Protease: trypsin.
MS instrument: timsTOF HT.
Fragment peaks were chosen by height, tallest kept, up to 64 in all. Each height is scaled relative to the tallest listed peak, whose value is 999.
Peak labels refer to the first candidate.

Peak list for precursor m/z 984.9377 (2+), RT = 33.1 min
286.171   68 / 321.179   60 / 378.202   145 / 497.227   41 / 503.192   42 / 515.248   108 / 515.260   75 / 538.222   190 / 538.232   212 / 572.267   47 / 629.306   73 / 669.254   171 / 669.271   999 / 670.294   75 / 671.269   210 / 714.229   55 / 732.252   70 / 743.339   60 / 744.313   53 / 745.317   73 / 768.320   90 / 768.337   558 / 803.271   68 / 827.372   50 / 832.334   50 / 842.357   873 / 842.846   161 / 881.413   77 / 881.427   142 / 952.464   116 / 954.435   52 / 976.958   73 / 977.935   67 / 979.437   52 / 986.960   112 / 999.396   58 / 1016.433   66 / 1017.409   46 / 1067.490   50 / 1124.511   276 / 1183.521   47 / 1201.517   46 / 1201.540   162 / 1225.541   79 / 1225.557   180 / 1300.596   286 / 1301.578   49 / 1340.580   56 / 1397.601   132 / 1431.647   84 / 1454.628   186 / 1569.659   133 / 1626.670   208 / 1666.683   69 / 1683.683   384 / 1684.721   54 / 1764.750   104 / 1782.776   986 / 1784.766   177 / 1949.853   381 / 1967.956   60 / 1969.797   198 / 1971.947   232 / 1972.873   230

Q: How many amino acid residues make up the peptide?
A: A total of 21 residues.

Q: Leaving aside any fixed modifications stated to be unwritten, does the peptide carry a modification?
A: Yes, the peptide bears carbamidomethylation on C17.

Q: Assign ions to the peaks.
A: y3 at 321.179; y4 at 378.202; y5 at 538.232; y6 at 669.271; y7 at 768.337; y8 at 881.427; y9 at 952.464; y10 at 1067.490; y11 at 1124.511; y12 at 1225.557; y13 at 1340.580; y14 at 1397.601; y15 at 1454.628; y16 at 1569.659; y17 at 1626.670; y18 at 1683.683; y18++ at 842.357; y19 at 1782.776; b3 at 286.171; b6 at 515.248; b7 at 572.267; b9 at 744.313; b12 at 1017.409; b14 at 1201.540; b15 at 1300.596; b16 at 1431.647; y18-NH3 at 1666.683; y19-H2O at 1764.750; b6-H2O at 497.227; b12-H2O at 999.396; b14-H2O at 1183.521

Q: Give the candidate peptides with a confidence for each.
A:
* SVVGGDGGDTGDALVMC[+57.0215]GSSK, 0.99

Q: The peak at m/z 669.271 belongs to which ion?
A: m/z 669.271: y6, the last 6 residues (MCGSSK), charge 1+.